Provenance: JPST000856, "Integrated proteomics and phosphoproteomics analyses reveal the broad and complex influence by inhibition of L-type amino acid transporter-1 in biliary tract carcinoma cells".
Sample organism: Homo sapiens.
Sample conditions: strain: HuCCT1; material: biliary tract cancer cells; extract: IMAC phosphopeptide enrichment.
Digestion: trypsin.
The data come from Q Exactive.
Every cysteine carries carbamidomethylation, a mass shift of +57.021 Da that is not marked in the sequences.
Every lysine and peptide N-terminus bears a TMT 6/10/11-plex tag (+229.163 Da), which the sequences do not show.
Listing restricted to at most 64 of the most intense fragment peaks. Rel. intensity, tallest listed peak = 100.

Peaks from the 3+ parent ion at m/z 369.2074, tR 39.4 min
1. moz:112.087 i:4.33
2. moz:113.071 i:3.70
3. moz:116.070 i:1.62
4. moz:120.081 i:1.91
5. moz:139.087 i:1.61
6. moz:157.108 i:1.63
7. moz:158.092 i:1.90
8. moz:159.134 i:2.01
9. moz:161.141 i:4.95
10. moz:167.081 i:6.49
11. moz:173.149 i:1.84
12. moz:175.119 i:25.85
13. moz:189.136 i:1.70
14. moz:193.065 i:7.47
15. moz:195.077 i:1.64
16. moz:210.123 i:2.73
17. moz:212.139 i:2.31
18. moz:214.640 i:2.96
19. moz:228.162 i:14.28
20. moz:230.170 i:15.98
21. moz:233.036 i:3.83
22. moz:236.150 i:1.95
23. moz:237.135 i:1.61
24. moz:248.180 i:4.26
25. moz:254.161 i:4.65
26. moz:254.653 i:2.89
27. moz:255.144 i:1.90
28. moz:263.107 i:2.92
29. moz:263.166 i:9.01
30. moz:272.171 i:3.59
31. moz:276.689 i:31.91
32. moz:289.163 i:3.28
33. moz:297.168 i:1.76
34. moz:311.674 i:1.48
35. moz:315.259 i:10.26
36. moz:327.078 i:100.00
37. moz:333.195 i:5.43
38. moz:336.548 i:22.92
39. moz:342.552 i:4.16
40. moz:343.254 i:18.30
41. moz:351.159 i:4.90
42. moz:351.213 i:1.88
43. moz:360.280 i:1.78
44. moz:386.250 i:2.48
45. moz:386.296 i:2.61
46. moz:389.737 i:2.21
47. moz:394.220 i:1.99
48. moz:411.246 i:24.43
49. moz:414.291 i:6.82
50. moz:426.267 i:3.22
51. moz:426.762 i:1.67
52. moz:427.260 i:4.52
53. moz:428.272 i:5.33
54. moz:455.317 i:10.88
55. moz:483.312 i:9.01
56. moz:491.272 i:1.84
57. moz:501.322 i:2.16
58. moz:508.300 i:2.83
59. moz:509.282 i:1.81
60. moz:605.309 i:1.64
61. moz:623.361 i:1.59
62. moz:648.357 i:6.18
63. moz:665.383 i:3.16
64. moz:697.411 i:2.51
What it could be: {"LAS[Phospho]PPRR": "very strong, 99%"}
Chemical formula: C42[13C]4H82N14[15N]O14P; Monoisotopic mass: 1104.6008 Da; Matched intensity: 39%; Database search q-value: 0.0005; Observed mass: 1104.600 Da; Order taken from the database: P5-R6
Explained peaks:
175.119	y1
428.272	y3
214.640	y3^2
263.166	y4^2
343.254	b1
414.291	b2
157.108	y1-H2O
158.092	y1-NH3
411.246	y3-NH3
508.300	y4-NH3
254.653	y4-NH3^2
665.383	y6-H3PO4
333.195	y6-H3PO4^2
483.312	b3-H3PO4
315.259	a1
386.296	a2
336.548	precursor-H3PO4^3
351.213	int. PPR
112.087	immonium R-NH3
230.170	cleaved tag